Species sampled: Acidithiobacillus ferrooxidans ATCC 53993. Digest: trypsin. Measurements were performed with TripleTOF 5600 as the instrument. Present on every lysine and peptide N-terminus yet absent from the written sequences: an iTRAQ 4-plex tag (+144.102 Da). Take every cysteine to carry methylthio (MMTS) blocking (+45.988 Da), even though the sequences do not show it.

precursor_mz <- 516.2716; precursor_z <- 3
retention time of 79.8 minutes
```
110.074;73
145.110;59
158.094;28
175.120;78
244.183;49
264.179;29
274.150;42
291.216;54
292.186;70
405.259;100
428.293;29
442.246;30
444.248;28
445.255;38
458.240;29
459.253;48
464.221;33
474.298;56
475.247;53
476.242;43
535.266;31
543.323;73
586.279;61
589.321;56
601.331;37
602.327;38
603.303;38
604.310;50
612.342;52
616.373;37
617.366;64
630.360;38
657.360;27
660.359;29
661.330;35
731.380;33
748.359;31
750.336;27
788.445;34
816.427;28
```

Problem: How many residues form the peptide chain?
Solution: Its length is 14 residues.

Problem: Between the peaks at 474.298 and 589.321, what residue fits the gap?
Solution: The difference is 115.023, which corresponds to aspartate (D), residue mass 115.027.

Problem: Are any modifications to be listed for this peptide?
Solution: None to report.

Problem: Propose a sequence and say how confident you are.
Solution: VLADSADAADLSVR
How sure: confident

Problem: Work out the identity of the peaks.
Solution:
ion	m/z
cleaved tag	145.110
y1-NH3	158.094
y1	175.120
b3	428.293
y4	474.298
b4	543.323
y5	589.321
b5-H2O	612.342
b5	630.360
y6	660.359
b7	816.427